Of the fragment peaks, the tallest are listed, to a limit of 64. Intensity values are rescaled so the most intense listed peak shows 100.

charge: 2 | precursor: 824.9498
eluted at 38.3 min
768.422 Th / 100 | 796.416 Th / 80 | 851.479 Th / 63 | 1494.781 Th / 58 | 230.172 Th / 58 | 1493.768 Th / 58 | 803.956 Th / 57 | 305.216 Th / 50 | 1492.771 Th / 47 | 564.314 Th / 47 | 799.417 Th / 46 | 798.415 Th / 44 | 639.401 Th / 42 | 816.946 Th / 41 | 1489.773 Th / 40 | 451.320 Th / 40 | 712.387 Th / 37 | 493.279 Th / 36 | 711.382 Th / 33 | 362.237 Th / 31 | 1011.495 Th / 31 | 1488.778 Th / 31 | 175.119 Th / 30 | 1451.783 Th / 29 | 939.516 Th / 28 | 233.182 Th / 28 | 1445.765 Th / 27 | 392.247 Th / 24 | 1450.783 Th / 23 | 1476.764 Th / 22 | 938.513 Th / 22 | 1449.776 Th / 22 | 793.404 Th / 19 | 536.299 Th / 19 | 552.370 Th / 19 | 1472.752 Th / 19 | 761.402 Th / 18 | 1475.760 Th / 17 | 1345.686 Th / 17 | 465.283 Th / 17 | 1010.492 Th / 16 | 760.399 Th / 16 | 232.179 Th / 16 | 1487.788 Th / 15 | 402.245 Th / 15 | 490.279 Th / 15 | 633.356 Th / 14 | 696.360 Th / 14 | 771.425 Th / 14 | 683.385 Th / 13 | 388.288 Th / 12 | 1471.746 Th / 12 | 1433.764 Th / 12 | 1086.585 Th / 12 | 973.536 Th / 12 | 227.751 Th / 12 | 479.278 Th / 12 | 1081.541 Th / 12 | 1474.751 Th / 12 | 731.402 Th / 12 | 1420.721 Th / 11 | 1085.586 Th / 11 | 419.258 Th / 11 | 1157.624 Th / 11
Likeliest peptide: [TMTpro]-GMAFSPDSTK[TMTpro] (secure, 99%)
Mods: a TMTpro tag on the N-terminus and a TMTpro tag on K10; Molecular formula: C60[13C]14H119N13[15N]4O22S; Precursor mass error: +3.8 ppm; Explained intensity: 28%; Cleavages seen: 8 of 9; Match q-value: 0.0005; Protein match: Intraflagellar transport protein 172 homolog (IFT172, Q9UG01); Position in protein: 71-80; Neutral mass: 1647.885 Da; Order not shown by the fragments: P6-D7
Annotated peaks: [(851.48, "y5"), (305.22, "intact tag"), (564.31, "b3"), (798.42, "b5"), (639.40, "y3"), (451.32, "y1"), (493.28, "b2"), (711.38, "b4"), (362.24, "b1"), (938.51, "y6"), (552.37, "y2"), (465.28, "a2"), (1010.49, "b7"), (683.39, "a4"), (1086.59, "y7 M+1"), (1085.59, "y7")]

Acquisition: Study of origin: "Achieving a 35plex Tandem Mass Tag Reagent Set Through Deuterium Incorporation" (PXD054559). The material is from Homo sapiens. Experimental condition: material: cells. Protease: trypsin. Fragmentation was done with HCD.